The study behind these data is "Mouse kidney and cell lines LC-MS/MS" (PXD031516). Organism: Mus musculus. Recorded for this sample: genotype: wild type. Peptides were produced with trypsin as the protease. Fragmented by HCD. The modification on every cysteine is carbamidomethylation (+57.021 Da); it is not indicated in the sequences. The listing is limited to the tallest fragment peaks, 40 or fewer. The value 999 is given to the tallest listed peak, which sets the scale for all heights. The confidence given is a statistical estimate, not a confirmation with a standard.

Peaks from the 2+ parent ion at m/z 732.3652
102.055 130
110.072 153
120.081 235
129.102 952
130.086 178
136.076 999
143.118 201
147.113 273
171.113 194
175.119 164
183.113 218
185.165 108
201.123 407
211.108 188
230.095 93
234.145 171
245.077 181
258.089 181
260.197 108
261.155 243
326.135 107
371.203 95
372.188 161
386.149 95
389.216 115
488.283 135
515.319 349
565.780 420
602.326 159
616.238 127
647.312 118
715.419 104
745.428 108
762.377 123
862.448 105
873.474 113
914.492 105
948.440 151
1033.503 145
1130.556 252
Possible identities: {"AVYPCQTEPALSK": 0.99}
Chemical formula: C64H102N16O21S
Calculated monoisotopic mass: 1462.7126 Da
Bonds covered: 7 of 12
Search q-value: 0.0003
Organism: Mus musculus
Stretches of unproven order: A1-V2, Q6-E8, P9-L11
Ions assigned:
102.055 130 E immonium
110.072 153 unknown
120.081 235 unknown
129.102 952 y1-H2O
130.086 178 y1-NH3
136.076 999 Y immonium
143.118 201 a2
147.113 273 y1
171.113 194 b2
175.119 164 unknown
183.113 218 LS-H2O internal
185.165 108 unknown
201.123 407 LS internal
211.108 188 unknown
230.095 93 PC-CO internal
234.145 171 y2
245.077 181 unknown
258.089 181 PC internal
260.197 108 unknown
261.155 243 unknown
326.135 107 unknown
371.203 95 unknown
372.188 161 unknown
386.149 95 PCQ internal
389.216 115 unknown
488.283 135 unknown
515.319 349 y5
565.780 420 y10^2
602.326 159 unknown
616.238 127 PCQTE internal
647.312 118 y11^2
715.419 104 unknown
745.428 108 unknown
762.377 123 unknown
862.448 105 unknown
873.474 113 y8
914.492 105 unknown
948.440 151 unknown
1033.503 145 y9
1130.556 252 y10
Likely interfering peptide: EVDEQM(ox)LNVQNK (2+, m/z 731.85): 261.155 (y2), 389.216 (y3), 488.283 (y4), 602.326 (y5), 862.448 (y7)